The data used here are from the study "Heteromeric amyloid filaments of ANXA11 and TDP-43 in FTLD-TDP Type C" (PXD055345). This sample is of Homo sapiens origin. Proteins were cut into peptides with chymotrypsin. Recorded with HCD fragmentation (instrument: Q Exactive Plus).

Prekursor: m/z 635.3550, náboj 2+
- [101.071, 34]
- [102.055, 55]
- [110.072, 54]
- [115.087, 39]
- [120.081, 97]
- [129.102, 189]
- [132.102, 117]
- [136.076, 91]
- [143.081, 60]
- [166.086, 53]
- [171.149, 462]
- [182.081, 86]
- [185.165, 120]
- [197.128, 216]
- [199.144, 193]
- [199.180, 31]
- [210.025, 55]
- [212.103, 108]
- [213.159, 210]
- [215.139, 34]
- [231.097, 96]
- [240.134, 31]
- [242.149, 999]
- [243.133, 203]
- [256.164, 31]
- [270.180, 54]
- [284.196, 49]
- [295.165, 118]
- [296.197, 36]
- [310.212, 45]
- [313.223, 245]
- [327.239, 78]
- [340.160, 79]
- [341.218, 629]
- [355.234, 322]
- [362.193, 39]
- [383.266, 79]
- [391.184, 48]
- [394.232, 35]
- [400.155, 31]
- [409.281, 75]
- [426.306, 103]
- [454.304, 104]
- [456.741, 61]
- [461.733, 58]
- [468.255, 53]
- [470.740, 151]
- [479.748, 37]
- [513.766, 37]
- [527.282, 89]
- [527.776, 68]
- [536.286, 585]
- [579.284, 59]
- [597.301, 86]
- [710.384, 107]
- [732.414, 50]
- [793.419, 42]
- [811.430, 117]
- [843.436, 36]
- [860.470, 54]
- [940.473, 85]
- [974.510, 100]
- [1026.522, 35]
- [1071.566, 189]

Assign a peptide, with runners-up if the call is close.
- VVPNQKELTEL | almost certain

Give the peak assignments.
132.102 y1, 362.193 y3, 732.414 y6, 860.470 y7, 974.510 y8, 1071.566 y9, 536.286 y9^2, 199.144 b2, 296.197 b3, 243.133 y2-H2O, 527.282 y9-H2O^2, 527.776 y9-NH3^2, 171.149 a2, 340.160 internal PNQ, 468.255 internal PNQK, 597.301 internal PNQKE, 710.384 internal PNQKEL, 101.071 imm. Q, 102.055 imm. E

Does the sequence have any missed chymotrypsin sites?
1: after L8.

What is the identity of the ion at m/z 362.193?
The peak at m/z 362.193 is the ion y3, which here means the last 3 residues (TEL), charge 1+.